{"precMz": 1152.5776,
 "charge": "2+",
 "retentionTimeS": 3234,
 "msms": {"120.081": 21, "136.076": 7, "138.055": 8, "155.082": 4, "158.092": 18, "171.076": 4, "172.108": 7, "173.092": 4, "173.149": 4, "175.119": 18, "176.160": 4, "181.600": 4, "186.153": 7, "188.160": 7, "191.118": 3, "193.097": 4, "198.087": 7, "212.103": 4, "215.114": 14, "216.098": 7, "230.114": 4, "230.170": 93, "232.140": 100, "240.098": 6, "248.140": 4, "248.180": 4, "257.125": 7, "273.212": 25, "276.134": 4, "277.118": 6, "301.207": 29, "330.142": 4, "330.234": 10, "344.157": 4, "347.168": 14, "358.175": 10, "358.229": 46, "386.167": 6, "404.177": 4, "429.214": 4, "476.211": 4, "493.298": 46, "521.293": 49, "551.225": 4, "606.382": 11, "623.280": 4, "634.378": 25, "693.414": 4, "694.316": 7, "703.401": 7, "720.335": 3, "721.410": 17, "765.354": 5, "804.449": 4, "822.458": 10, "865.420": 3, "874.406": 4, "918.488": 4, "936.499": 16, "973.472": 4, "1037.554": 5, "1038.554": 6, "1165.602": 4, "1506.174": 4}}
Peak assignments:
175.119 → y1 +R
232.140 → y2 +G
347.168 → y3 +D
476.211 → y4 +E
623.280 → y5 +F
694.316 → y6 +A
765.354 → y7 +A
301.207 → b1 +[TMT6plex]-A
358.229 → b2 +G
521.293 → b3 +Y
634.378 → b4 +L
721.410 → b5 +S
822.458 → b6 +T
936.499 → b7 +N
1037.554 → b8 +T
1165.602 → b9 +Q
158.092 → y1-NH3
215.114 → y2-NH3
330.142 → y3-NH3
703.401 → b5-H2O
804.449 → b6-H2O
918.488 → b7-H2O
273.212 → a1
330.234 → a2
493.298 → a3
606.382 → a4
693.414 → a5
198.087 → internal TN-H2O
212.103 → internal TQ-H2O
216.098 → internal TN
230.114 → internal TQ
248.140 → internal QF-CO
257.125 → internal QQ
276.134 → internal QF
277.118 → internal FE
344.157 → internal NTQ
358.175 → internal TQQ
404.177 → internal STNT
120.081 → imm(F)
136.076 → imm(Y)
230.170 → intact tag
1038.554 → b8 13C
Call: [TMT6plex]-AGYLSTNTQQFVAAFEDGR
Estimated confidence: 99%
Bonds covered: 16 of 18
Protein match: Plexin-B2 (Plxnb2, A6K7K6)
Residues: 208-226
Taxon: Rattus norvegicus
Precursor neutral mass: 2303.141 Da
Residues the ladder does not order: Q10-V12

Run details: The analysed material came from Rattus norvegicus. Sample conditions: material: whole brain. The proteins underwent trypsin digestion. Spectra were recorded on Orbitrap Fusion using HCD fragmentation.